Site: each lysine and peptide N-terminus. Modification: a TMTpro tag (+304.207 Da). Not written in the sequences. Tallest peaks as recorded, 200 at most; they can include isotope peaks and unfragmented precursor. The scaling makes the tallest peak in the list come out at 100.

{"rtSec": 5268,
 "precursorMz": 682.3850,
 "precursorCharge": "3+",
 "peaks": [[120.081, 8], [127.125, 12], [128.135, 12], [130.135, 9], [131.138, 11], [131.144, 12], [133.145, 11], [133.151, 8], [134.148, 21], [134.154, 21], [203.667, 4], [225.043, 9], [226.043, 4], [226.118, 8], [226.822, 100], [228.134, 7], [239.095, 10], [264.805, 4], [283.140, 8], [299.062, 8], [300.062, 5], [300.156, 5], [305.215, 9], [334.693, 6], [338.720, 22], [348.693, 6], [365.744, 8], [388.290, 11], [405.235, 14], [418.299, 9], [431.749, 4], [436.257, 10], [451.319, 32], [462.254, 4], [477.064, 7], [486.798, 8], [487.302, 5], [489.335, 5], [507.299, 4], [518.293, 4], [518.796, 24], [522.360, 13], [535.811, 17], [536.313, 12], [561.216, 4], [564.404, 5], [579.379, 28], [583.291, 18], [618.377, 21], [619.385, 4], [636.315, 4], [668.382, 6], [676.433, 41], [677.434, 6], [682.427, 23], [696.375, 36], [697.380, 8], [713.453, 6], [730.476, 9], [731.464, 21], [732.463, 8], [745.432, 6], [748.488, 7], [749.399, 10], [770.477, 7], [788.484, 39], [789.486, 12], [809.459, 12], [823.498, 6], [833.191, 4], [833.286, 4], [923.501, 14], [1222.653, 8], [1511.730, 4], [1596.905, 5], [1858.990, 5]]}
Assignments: 451.319 (y1 +K) | 522.360 (y2 +A) | 579.379 (y3 +G) | 676.433 (y4 +P) | 338.720 (y4²⁺) | 823.498 (y5 +F) | 436.257 (b1 +M) | 583.291 (b2 +M[Oxidation]) | 696.375 (b3 +I) | 809.459 (b4 +L) | 923.501 (b5 +N) | 1222.653 (b8 +LAD) | 668.382 (a3) | 226.118 (int PGA) | 300.156 (int LAD) | 120.081 (imm. F) | 305.215 (cleaved tag) | 127.125 (reporter ion) | 128.135 (reporter ion) | 130.135 (reporter ion) | 131.138 (reporter ion) | 131.144 (reporter ion) | 133.145 (reporter ion) | 133.151 (reporter ion) | 134.148 (reporter ion) | 134.154 (reporter ion) | 677.434 (y4+i) | 697.380 (b3+i)
Candidate: MM[Oxidation]ILNLADFPGAK
Confidence: 85%
Runners-up: M[Oxidation]MILNLADFPGAK, probability 10%
Observed mass: 2044.133 Da

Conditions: The sample under study is from Bdellovibrio bacteriovorus HD100. Recorded for this sample: strain: HD100 and K-12 MG1655; material: cell pellet; genotype: wild type; medium: Ca/HEPES buffer. Digestion enzyme: trypsin. Spectra were acquired on Orbitrap Fusion Lumos.